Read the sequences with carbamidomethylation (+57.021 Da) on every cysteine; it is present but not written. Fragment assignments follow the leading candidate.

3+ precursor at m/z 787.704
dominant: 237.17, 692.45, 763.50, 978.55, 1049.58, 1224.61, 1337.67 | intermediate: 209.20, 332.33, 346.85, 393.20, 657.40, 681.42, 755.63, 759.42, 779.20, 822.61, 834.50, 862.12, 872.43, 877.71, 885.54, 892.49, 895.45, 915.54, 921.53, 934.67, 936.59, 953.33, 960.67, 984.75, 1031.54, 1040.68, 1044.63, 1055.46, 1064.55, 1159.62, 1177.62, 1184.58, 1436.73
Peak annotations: a2 at 237.17, y6++ at 346.85, b3 at 393.20, y6 at 692.45, y7 at 763.50, y8 at 834.50, y16++ at 862.12, b7 at 895.45, y9 at 921.53, y10 at 978.55, y11-H2O at 1031.54, y11 at 1049.58, b8 at 1055.46, y12-H2O at 1159.62, y12 at 1177.62, b9 at 1184.58
Candidates, best first:
- TYQVM(ox)KQCEQAGSAAPSVFSR, confident, 99%
PTMs: oxidation on M5
Chemical formula: C99H157N29O34S2
Calculated monoisotopic mass: 2360.0889 Da
Explained intensity: 52%
Bonds covered: 11 of 20
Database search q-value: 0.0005
Protein's organism: Pogona vitticeps
Observed mass: 2360.090 Da
Stretches of unproven order: T1-Q3, V4-M5, K6-Q7, P16-R21

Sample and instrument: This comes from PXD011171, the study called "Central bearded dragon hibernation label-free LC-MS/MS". Sample organism: Pogona vitticeps. Digested with trypsin. The instrument used was Orbitrap Fusion Lumos. Low-resolution MS/MS; allow 0.5 m/z on fragment masses.